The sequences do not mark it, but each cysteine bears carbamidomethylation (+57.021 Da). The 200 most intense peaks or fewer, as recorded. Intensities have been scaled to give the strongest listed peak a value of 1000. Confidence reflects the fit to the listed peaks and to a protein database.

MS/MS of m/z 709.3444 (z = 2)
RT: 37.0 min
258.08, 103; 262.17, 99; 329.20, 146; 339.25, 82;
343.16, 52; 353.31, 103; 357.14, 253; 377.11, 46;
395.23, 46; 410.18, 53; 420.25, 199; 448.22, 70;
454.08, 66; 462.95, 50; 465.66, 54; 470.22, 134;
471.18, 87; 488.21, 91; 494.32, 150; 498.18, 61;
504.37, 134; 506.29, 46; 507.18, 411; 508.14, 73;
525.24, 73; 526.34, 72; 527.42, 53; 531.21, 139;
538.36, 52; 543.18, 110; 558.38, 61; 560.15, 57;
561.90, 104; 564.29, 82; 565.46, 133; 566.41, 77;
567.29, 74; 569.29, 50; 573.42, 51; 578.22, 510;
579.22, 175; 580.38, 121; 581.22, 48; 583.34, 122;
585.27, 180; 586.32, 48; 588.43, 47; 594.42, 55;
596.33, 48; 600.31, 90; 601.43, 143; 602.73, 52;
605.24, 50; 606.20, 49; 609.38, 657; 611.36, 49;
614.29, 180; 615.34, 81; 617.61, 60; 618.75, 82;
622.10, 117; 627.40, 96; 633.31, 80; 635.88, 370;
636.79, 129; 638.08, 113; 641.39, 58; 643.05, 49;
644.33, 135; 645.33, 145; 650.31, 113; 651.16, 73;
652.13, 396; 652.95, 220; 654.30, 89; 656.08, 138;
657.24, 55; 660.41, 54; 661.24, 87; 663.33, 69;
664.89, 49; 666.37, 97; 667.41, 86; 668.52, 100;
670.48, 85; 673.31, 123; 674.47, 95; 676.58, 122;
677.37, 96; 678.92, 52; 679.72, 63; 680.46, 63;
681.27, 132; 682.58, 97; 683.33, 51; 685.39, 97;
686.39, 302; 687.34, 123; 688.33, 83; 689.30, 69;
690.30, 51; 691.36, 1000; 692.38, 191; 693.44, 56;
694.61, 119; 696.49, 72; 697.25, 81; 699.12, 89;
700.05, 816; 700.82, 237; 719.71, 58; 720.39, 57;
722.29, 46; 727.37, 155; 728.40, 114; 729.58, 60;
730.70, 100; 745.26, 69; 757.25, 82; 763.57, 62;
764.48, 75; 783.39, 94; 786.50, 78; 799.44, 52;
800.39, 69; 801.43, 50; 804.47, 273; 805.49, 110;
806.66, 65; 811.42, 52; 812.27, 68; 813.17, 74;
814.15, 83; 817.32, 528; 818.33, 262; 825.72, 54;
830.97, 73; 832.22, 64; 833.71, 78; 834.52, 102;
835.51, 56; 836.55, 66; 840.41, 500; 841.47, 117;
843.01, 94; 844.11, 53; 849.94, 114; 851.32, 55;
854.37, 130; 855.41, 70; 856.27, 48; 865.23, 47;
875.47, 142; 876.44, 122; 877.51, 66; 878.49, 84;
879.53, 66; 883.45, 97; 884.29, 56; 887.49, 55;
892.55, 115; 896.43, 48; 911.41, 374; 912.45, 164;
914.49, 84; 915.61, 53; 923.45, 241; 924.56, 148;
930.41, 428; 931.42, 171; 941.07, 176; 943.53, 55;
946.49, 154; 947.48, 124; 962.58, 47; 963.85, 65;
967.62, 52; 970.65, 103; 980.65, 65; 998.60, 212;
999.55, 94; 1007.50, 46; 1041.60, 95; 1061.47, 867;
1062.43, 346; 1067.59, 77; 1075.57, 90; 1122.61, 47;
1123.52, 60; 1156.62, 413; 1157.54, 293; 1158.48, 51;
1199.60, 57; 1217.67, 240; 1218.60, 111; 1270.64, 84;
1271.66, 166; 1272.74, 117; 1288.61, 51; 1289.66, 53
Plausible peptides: {"SLGVMIMTHADDK": 0.99}
Mods: none
Monoisotopic mass: 1416.6741 Da
Precursor mass error: +0.1 ppm
Bond coverage: 11 of 12
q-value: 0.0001
Source protein: proline--tRNA ligase (CHLRE_10g429100v5, A0A2K3D9Q8)
Residues the ladder does not order: S1-L2
Labelled peaks:
258.08 b3
262.17 y2
329.20 a4
339.25 b4-H2O
357.14 b4
377.11 y3
448.22 y4
470.22 b5-H2O
488.21 b5
583.34 b6-H2O
585.27 y5
586.32 y5 isotope
601.43 b6
609.38 y11++
686.39 y6
687.34 y6 isotope
700.05 precursor-H2O++
817.32 y7
818.33 y7 isotope
930.41 y8
931.42 y8 isotope
1041.60 b10
1061.47 y9
1062.43 y9 isotope
1156.62 b11
1157.54 b11 isotope
1199.60 y11-H2O
1217.67 y11
1218.60 y11 isotope
1271.66 b12
1272.74 b12 isotope

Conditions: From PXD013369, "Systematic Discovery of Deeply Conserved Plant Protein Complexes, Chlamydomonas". Derived from Chlamydomonas reinhardtii. The protein sample was treated with trypsin for digestion. The fragments were produced by CID. MS2 resolution: low (0.5 m/z tolerance).